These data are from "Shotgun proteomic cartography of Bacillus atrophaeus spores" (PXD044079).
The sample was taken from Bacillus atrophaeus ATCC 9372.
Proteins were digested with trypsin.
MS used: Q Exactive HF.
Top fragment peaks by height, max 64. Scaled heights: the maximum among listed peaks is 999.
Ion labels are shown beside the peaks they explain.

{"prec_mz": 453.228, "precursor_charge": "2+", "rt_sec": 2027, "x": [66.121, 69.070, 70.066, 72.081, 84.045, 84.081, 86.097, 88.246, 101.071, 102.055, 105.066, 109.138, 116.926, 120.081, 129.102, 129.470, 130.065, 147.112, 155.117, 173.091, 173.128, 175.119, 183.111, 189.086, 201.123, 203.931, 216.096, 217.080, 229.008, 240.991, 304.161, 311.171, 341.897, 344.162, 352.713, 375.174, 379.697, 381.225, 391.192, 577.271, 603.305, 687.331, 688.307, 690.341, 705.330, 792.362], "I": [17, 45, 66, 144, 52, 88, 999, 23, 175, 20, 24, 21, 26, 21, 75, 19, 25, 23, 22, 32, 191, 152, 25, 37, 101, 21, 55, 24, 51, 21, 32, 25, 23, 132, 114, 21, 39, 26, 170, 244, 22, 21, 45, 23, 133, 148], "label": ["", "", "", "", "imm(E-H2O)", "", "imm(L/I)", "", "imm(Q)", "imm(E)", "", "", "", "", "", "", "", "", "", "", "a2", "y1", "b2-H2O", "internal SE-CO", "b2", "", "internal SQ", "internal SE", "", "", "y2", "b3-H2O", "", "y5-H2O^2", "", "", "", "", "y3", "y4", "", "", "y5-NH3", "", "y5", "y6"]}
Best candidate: ISQWSER 0.99
Modified residues: none | Theoretical neutral mass: 904.4403 Da | Share of listed intensity explained: 72% | Backbone bonds with an ion: 6 of 6 | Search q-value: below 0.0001 | Source protein: Phytanoyl-CoA dioxygenase (BATR1942_20830, A0ABM5M4N1) | Location: 260-266 | Taxon: Bacillus atrophaeus | Measured neutral mass: 904.441 Da